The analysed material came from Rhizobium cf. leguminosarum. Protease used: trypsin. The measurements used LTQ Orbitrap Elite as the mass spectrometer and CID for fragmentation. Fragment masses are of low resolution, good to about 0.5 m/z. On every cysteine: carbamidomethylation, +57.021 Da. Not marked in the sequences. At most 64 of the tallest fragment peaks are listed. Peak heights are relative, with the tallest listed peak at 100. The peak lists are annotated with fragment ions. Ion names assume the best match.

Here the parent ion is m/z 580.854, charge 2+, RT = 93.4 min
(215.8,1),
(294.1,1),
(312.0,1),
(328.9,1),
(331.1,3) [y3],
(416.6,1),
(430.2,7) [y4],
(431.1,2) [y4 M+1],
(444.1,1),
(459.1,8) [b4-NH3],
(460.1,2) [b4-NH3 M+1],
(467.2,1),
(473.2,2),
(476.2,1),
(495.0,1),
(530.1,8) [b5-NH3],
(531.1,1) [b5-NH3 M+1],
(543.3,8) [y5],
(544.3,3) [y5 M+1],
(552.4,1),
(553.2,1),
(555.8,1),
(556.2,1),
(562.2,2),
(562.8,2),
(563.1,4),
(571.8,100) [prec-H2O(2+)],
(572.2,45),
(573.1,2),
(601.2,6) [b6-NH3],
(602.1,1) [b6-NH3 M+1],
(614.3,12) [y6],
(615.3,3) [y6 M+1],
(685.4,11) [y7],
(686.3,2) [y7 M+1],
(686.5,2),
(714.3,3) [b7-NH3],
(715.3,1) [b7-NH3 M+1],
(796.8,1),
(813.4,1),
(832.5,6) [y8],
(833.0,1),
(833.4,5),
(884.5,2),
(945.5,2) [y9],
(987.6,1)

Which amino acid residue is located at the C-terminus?
Residue: lysine (K).

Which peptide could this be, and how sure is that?
QSLFAAIVALK
How sure: 0.99

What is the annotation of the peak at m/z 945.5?
At m/z 945.5: y9, corresponding to the last 9 residues (LFAAIVALK), charge 1+.

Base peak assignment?
At m/z 571.8 the ion is prec-H2O(2+), which denotes the whole peptide after loss of water.

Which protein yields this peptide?
Stress responsive protein (A4A59_33220, A0A154I919, Rhizobium leguminosarum), residues 20 to 30; the same sequence is also encoded elsewhere (other genes: 13).